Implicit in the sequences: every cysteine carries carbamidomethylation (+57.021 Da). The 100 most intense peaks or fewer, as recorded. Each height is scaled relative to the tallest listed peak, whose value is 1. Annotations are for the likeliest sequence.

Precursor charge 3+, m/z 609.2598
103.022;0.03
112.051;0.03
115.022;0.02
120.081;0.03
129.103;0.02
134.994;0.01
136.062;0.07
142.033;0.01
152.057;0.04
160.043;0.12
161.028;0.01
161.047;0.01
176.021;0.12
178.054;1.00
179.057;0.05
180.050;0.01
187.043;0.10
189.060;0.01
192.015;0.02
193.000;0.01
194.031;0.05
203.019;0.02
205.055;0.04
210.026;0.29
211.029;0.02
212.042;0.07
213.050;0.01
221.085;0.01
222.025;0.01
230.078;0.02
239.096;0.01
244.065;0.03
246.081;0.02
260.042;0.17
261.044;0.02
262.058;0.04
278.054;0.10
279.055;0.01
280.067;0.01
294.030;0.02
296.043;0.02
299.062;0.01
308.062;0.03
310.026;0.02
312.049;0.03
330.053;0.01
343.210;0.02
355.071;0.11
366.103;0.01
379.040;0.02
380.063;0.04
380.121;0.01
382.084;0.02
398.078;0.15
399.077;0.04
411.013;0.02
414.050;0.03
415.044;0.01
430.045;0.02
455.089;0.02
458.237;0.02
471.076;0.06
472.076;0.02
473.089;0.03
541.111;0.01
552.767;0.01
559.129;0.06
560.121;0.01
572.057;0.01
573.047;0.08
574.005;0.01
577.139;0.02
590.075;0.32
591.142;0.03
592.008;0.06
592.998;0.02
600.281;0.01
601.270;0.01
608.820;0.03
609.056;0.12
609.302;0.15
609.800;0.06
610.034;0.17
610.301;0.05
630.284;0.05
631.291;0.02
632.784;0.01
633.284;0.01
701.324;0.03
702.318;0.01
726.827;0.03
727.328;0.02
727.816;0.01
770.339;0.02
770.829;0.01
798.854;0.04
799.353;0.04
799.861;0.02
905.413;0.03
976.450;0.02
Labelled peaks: 343.210 y3; 458.237 y4; 630.284 y6; 701.324 y7; 905.413 y9; 976.450 y10; 632.784 y12++; 726.827 y14++; 770.339 y15++; 798.854 y16++; 230.078 b2; 213.050 b2-NH3; 120.081 immonium F; 631.291 y6 iso1; 633.284 y12++ iso1; 727.328 y14++ iso1; 799.353 y16++ iso1; 799.861 y16++ iso2
Top hit: DNGSGMCKAGFAGDDAPR
Chance of being right: 0.90
Other possibilities: none
Modifications: only the fixed ones
Chemical formula: C72H112N24O28S2
Cleavages seen: 10 of 17
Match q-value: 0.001
Specificity: one end was not made by the enzyme

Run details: Sample from Homo sapiens. Sample details: genotype: PCSK1 knockout. Proteolytic enzyme: trypsin. Acquisition was done on Orbitrap Exploris 480.